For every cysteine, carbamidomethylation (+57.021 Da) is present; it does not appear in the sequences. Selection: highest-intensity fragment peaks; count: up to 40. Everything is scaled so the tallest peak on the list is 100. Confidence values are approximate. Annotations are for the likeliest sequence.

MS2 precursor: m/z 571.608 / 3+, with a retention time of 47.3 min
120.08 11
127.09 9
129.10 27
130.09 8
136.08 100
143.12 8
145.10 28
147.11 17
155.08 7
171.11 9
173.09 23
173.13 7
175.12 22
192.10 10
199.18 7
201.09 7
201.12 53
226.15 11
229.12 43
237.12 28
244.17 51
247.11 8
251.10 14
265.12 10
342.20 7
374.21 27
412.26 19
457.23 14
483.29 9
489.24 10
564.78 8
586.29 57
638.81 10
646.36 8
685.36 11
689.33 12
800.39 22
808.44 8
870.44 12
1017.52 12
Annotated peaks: {"147.11": "y1", "244.17": "y2", "412.26": "y4", "483.29": "y5", "646.36": "y6", "870.44": "y8", "1017.52": "y9", "638.81": "y11++", "689.33": "y12++", "173.09": "b2", "129.10": "y1-H2O", "130.09": "y1-NH3", "226.15": "y2-H2O", "564.78": "y10-NH3++", "155.08": "b2-H2O", "145.10": "a2", "237.12": "TY-CO internal", "247.11": "TY-H2O internal", "265.12": "TY internal", "120.08": "F immonium", "136.08": "Y immonium"}
Best match: ATYTMQFSHYAPAPK
Confidence: almost certain, 99%
Modifications: none
Cleavages seen: 10 of 14
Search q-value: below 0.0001
Precursor neutral mass: 1711.802 Da
Residues whose order the peaks leave open: A1-T2, M5-Q6, S8-H9, P12-A13

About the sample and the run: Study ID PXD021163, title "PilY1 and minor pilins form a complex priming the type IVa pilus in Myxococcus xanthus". Species: Myxococcus xanthus DK 1622. The sample: strain: DK1622 derivative. Digestion protease: trypsin. Analysis was carried out on Q Exactive.